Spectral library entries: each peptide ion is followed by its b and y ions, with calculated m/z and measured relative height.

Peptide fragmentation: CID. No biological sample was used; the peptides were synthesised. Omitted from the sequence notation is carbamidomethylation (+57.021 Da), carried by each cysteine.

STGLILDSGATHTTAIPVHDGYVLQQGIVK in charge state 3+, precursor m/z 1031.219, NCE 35
359.27 6 y3
416.29 3 y4
442.78 2 y8++
472.28 8 b5
524.31 4 y9++
544.35 6 y5
552.82 1 y10++
577.30 1 b12++
585.36 4 b6
627.82 3 b13++
672.40 7 y6
678.87 24 y12++
700.39 8 b7
713.86 4 b15++
728.40 3 y13++
770.40 4 b16++
776.93 76 y14++
785.49 14 y7
787.42 9 b8
818.93 5 b17++
833.47 10 y15++
844.44 2 b9
868.46 8 b18++
868.99 5 y16++
884.56 16 y8
915.48 5 b10
919.51 9 y17++
936.99 16 b19++
970.04 17 y18++
994.51 25 b20++
1016.53 8 b11
1023.02 4 b21++
1038.57 6 y19++
1047.62 6 y9
1089.09 15 y20++
1104.64 38 y10
1124.61 8 y21++
1153.58 38 b12
1154.08 23 b23++
1196.63 55 y23++
1210.63 6 b24++
1219.67 16 y11
1254.63 82 b13
1274.66 16 b25++
1310.69 100 y25++
1338.69 16 b26++
1355.68 4 b14
1356.73 14 y12
1367.20 25 b27++
1423.74 17 b28++
1426.72 9 b15
1452.28 5 y28++
1455.80 3 y13
1473.27 19 b29++
1539.80 39 b16
1552.85 35 y14
1665.93 2 y15
1735.92 5 b18
1736.97 4 y16

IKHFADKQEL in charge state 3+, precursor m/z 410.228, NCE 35
132.10 8 y1
190.13 1 b3++
242.19 8 b2
261.14 1 y2
263.66 4 b4++
299.18 19 b5++
352.18 3 y6++
356.69 28 b6++
379.25 14 b3
389.20 36 y3
420.74 5 b7++
425.72 6 y7++
484.77 41 b8++
494.25 38 y8++
517.30 9 y4
526.31 6 b4
549.29 100 b9++
558.30 78 y9++
597.35 3 b5
632.33 35 y5
703.36 11 y6
712.38 3 b6
840.47 2 b7
850.43 4 y7
987.49 2 y8

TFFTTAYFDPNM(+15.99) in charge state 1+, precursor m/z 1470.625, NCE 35
492.18 23 y4
598.29 5 b5
639.24 11 y5
669.32 11 b6
802.31 37 y6
832.39 24 b7
873.34 14 y7
974.39 11 y8
979.46 24 b8
1075.44 8 y9
1094.48 100 b9
1191.54 4 b10
1222.51 16 y10
1305.58 30 b11

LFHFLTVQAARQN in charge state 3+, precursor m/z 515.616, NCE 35
244.63 3 y4++
261.16 6 b2
280.15 7 y5++
329.69 2 b5++
344.18 31 y6++
380.21 2 b6++
393.71 8 y7++
398.22 5 b3
417.22 24 y3
429.75 22 b7++
444.24 10 y8++
488.26 71 y4
493.78 66 b8++
500.78 26 y9++
529.30 22 b9++
545.29 2 b4
559.29 65 y5
564.81 9 b10++
574.31 2 y10++
642.86 28 b11++
658.37 15 b5
687.35 33 y6
706.89 100 b12++
716.38 3 y12++
759.42 8 b6
786.42 2 y7
858.49 16 b7
887.47 3 y8
986.55 5 b8

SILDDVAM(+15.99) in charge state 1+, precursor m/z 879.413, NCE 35
314.21 3 b3
336.16 6 y3
429.23 6 b4
451.19 10 y4
544.26 16 b5
566.21 18 y5
643.33 100 b6
679.30 54 y6
714.37 74 b7
792.38 1 y7

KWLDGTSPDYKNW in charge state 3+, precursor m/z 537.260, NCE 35
205.10 2 y1
363.17 4 y5++
394.70 5 b7++
411.69 100 y6++
428.27 1 b3
447.24 2 y3
455.21 15 y7++
500.74 5 b9++
582.27 2 b10++
591.76 2 y10++
610.30 4 y4
646.32 4 b11++
701.36 10 b6
703.34 15 b12++
725.33 4 y5
741.34 2 y12++
788.39 46 b7
822.38 23 y6

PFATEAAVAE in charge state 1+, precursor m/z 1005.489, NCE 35
316.17 1 b3
417.21 3 b4
546.26 11 b5
617.29 17 b6
688.33 43 b7
690.33 5 y7
761.37 3 y8
787.40 100 b8
858.44 67 b9
908.44 1 y9

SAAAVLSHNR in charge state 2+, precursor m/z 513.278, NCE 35
159.08 12 b2
175.12 10 y1
230.11 19 b3
289.16 14 y2
301.15 31 b4
313.67 6 y5++
363.21 10 y6++
369.20 2 b8++
398.72 23 y7++
400.22 29 b5
426.22 42 y3
434.24 61 y8++
469.76 22 y9++
600.34 5 b7
626.34 100 y5
725.41 40 y6
737.39 7 b8
796.44 13 y7
851.44 4 b9
867.48 5 y8